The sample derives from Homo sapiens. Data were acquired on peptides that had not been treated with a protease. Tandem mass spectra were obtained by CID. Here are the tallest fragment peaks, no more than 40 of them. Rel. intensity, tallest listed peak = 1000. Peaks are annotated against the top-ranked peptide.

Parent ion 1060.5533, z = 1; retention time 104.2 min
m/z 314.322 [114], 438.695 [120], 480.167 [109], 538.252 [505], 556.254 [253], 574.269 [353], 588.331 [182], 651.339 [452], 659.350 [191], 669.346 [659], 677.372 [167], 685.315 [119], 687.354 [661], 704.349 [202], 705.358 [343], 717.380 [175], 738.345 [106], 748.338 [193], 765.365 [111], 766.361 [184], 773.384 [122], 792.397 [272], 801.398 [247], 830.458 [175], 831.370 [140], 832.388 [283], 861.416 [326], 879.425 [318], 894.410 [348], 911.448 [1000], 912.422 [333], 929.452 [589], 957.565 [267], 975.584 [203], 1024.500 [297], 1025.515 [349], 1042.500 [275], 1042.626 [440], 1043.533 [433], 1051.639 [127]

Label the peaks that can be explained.
y5: 588.331
y6: 717.380
y7: 830.458
b5: 574.269
b6: 687.354
b7: 801.398
b8: 929.452
b5-H2O: 556.254
b6-H2O: 669.346
b8-H2O: 911.448
b8-NH3: 912.422
prec-NH3: 1043.533

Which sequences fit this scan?
ETIETINQL (high, 99%)

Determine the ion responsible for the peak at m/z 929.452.
The peak at m/z 929.452 is the ion b8, which here means the first 8 residues (ETIETINQ), charge 1+.

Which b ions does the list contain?
b5, b6, b7 and b8.

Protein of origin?
SWI/SNF-related matrix-associated actin-dependent regulator of chromatin subfamily D member 1 (SMARCD1, Q96GM5), residues 426 to 434.